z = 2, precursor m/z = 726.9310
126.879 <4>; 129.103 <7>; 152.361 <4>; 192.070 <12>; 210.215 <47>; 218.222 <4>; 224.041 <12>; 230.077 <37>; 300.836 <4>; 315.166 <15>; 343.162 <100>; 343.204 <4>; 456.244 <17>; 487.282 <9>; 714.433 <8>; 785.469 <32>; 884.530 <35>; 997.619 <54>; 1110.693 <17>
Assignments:
ion	m/z
y1-H2O	129.103
b2	230.077
a3	315.166
b3	343.162
b4	456.244
y5	487.282
y7	714.433
y8	785.469
y9	884.530
y10	997.619
y11	1110.693
ID: NDLIIVAARPSVGK
Certainty: very high
Not ruled out: none
Elemental formula: C64H113N19O19
Calculated mass: 1451.8460 Da
Error: +1.0 ppm
Cleavages seen: 7 of 13
Protein: Replicative DNA helicase DnaC (dnaC, P37469)
Species: Bacillus subtilis
Precursor neutral mass: 1451.847 Da

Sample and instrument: The sample was sourced from Bacillus subtilis subsp. subtilis str. 168. Experimental condition: strain: 168. Protein cleavage by trypsin. The data come from Q Exactive.